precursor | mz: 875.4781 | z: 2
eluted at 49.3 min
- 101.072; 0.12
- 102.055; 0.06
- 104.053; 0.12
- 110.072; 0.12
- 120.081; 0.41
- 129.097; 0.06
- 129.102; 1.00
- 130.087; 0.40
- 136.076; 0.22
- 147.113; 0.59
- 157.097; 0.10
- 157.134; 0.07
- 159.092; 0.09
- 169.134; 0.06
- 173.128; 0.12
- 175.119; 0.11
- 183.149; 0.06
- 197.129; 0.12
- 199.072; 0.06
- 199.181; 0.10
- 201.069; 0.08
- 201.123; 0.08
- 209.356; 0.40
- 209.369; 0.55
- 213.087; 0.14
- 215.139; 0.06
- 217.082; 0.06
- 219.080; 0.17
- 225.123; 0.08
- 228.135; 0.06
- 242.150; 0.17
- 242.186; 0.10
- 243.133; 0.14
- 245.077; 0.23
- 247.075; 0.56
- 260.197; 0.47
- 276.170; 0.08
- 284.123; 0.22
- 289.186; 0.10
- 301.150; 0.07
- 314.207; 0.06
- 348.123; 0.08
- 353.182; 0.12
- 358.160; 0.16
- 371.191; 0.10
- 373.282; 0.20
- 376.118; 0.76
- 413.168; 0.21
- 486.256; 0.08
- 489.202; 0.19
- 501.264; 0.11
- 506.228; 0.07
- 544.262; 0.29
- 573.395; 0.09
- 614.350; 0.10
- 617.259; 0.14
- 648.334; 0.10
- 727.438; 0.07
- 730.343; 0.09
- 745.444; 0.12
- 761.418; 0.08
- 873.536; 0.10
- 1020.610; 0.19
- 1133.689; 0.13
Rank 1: MDELQLFKGDTVLLK
Match probability: 99%
Mods: none
Monoisotopic mass: 1748.9383 Da
Error: +1.9 ppm
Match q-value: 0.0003
Measured neutral mass: 1748.942 Da
Annotation: 129.102 (y1-H2O); 376.118 (b3); 147.113 (y1); 247.075 (b2); 260.197 (y2); 120.081 (immonium F); 130.087 (y1-NH3); 245.077 (internal DE); 373.282 (y3); 1020.610 (y9); 489.202 (b4); 242.150 (internal LQ); 219.080 (a2); 358.160 (internal DEL); 243.133 (internal EL); 617.259 (b5); 1133.689 (y10); 353.182 (internal ELQ-H2O); 173.128 (internal TV-CO); 745.444 (y7); 101.072 (immonium Q); 104.053 (immonium M); 242.186 (y2-H2O); 873.536 (y8); 371.191 (internal ELQ); 573.395 (y5); 730.343 (b6); 201.123 (internal TV); 225.123 (internal EL-H2O); 276.170 (internal FK); 348.123 (a3); 727.438 (y7-H2O); 301.150 (internal KGD); 314.207 (internal TVL); 217.082 (internal DT); 215.139 (internal EL-CO); 199.072 (internal DT-H2O); 102.055 (immonium E)

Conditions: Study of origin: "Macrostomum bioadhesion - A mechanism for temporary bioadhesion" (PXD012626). Sampled organism(s): Macrostomum lignano. The sample: strain: DV1. The proteins underwent trypsin digestion. Measured on Q Exactive (HCD).